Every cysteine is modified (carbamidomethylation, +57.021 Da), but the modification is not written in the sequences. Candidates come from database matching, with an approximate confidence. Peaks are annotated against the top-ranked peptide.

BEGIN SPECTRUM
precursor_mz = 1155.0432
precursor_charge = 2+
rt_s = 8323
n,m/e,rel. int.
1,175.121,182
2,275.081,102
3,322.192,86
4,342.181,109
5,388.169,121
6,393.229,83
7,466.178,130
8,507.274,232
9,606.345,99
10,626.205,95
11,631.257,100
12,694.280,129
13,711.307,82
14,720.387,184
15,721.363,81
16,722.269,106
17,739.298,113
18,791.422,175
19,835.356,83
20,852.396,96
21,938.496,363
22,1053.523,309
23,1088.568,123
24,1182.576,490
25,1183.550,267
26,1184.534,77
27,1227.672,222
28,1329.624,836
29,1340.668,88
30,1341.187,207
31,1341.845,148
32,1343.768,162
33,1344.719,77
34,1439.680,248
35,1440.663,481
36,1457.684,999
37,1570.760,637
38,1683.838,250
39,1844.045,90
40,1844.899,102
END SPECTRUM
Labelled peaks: 175.12 = y(1) +R; 322.19 = y(2) +F; 393.23 = y(3) +A; 507.27 = y(4) +N; 606.35 = y(5) +V; 720.39 = y(6) +N; 791.42 = y(7) +A; 938.50 = y(8) +F; 1053.52 = y(9) +D; 1182.58 = y(10) +E; 1329.62 = y(11) +F; 1457.68 = y(12) +Q; 1570.76 = y(13) +I; 1683.84 = y(14) +L; 466.18 = b(4); 626.21 = b(5) +C; 739.30 = b(6) +L; 852.40 = b(7) +I; 1439.68 = y(12)-H2O; 1440.66 = y(12)-NH3; 722.27 = b(6)-NH3; 835.36 = b(7)-NH3; 711.31 = a(6); 388.17 = NCL internal
Peptide call: YGMNCLIQFEDFANVNAFR
Match probability: 0.99
PTMs: only the fixed ones
Molecular formula: C103H149N27O30S2
Calculated monoisotopic mass: 2308.0405 Da
Matched intensity: 76%
Protein match: NADP-dependent malic enzyme (ME1, P48163)
Location: 236-254
Species: Homo sapiens
Precursor neutral mass: 2308.072 Da

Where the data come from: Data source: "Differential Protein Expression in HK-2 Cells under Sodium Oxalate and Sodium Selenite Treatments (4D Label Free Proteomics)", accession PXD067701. The sample material stems from Homo sapiens. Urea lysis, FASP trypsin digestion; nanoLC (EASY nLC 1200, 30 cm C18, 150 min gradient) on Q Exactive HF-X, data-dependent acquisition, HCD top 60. Sample conditions: strain: HK-2; material: cells. The protease here was trypsin. These are HCD spectra.